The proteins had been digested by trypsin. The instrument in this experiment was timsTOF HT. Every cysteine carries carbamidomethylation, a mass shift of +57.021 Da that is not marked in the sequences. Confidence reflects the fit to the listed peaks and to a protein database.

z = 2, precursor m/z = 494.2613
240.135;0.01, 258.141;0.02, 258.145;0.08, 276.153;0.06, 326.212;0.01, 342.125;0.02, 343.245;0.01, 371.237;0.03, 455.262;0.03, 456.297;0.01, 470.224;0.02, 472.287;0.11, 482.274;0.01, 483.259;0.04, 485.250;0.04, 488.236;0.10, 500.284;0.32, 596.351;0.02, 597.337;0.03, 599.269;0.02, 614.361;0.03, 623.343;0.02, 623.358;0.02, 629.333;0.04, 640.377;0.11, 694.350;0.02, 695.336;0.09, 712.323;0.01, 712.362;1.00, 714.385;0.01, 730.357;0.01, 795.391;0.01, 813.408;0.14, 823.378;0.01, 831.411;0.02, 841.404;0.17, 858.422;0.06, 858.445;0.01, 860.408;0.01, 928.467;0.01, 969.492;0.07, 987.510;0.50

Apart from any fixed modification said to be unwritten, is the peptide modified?
None.

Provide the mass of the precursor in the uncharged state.
Multiplying (m/z − 1.00728) by 2 gives a neutral mass of 986.508 Da.

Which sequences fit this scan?
RTIEPDEK - 0.99

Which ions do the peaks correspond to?
y2-H2O+ (258.145), y2+ (276.153), a3+ (343.245), b3+ (371.237), y4-H2O+ (470.224), a4+ (472.287), b4-H2O+ (482.274), b4-NH3+ (483.259), prec-H2O++ (485.250), y4+ (488.236), b4+ (500.284), b5+ (597.337), y5-H2O+ (599.269), b6-H2O+ (694.350), b6-NH3+ (695.336), b6+ (712.362), y6+ (730.357), y7-H2O+ (813.408), y7+ (831.411), b7+ (841.404), prec+ (987.510)